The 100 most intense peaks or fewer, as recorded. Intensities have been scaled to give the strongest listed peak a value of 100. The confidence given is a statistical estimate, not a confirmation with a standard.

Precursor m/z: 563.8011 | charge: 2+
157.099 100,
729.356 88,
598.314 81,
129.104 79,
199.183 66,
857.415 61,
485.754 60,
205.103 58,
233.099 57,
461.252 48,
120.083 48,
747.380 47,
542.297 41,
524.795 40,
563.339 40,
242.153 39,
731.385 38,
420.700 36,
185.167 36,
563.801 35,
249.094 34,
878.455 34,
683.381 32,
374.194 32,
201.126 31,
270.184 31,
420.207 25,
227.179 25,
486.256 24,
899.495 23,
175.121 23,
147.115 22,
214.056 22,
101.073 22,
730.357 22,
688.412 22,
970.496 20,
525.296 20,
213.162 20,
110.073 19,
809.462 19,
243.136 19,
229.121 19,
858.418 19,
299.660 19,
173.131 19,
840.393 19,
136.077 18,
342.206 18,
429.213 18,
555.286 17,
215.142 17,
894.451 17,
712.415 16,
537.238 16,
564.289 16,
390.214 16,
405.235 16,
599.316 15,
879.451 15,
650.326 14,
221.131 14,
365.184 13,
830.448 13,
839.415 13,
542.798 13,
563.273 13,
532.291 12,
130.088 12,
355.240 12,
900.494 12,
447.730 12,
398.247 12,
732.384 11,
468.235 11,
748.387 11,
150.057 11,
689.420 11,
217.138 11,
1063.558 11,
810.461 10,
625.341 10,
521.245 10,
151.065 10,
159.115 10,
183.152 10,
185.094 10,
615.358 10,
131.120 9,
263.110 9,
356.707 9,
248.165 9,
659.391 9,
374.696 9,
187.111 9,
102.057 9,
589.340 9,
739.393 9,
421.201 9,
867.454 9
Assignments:
- 175.121: y1 +R
- 390.214: y3 +NT
- 461.252: y4 +A
- 598.314: y5 +H
- 299.660: y5++
- 729.356: y6 +M
- 365.184: y6++
- 857.415: y7 +Q
- 429.213: y7++
- 970.496: y8 +L
- 485.754: y8++
- 157.099: b1 +[+43.0058]-I
- 270.184: b2 +L
- 398.247: b3 +Q
- 840.393: y7-NH3
- 420.207: y7-H2O++
- 420.700: y7-NH3++
- 129.104: a1
- 555.286: precursor-NH3++
- 563.801: precursor++
- 101.073: imm Q
- 110.073: imm H
- 421.201: y7-NH3++ isotope
- 486.256: y8++ isotope
- 599.316: y5 isotope
- 730.357: y6 isotope
- 858.418: y7 isotope
Matches:
1. [+43.0058]-ILQMHANTR, 85%
Mods: carbamylation on the N-terminus
Calculated monoisotopic mass: 1125.5713 Da
Intensity explained: 39%
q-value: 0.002
Measured neutral mass: 1125.588 Da
Residues the ladder does not order: N7-T8

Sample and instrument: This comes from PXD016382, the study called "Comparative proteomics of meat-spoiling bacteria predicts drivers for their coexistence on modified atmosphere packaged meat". The sample: material: bacterial cells; medium: meat simulation medium; time: exponential growth phase. Enzyme: trypsin. MS instrument: Q Exactive HF-X | fragmentation: HCD.